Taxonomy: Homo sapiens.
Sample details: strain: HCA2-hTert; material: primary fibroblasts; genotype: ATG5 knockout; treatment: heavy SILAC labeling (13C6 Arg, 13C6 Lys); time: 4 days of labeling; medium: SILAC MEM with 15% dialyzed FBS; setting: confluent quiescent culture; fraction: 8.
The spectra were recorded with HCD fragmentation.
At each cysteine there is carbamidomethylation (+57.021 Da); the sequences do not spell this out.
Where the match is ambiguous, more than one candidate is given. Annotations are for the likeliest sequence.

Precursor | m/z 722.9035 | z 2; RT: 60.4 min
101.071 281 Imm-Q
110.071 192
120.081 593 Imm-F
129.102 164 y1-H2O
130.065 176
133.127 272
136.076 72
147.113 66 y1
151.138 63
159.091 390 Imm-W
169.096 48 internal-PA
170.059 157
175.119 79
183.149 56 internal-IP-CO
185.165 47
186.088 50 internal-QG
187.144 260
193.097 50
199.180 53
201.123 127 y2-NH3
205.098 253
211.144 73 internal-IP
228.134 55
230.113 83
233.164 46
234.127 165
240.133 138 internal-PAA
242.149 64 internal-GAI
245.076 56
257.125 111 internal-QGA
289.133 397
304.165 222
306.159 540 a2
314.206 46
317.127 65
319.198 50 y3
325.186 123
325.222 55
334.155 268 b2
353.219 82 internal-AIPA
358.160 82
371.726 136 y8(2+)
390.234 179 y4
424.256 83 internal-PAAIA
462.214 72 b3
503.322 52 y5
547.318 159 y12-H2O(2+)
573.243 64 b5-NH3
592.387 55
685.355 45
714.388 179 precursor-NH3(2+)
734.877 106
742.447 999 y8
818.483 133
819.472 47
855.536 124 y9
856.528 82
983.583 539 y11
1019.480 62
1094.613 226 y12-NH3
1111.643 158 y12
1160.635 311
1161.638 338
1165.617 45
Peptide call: WFQGAIPAAIATAK
How sure: 0.99
Mods: none
Error: +3.5 ppm
Share of listed intensity explained: 59%
Backbone bonds with an ion: 8 of 13
From protein: UBX domain-containing protein 4 (UBXN4, Q92575)
Position in protein: 3-16
Organism: Homo sapiens
Precursor neutral mass: 1443.792 Da
Residues the ladder does not order: W1-F2, G4-A5, P7-A9, T12-A13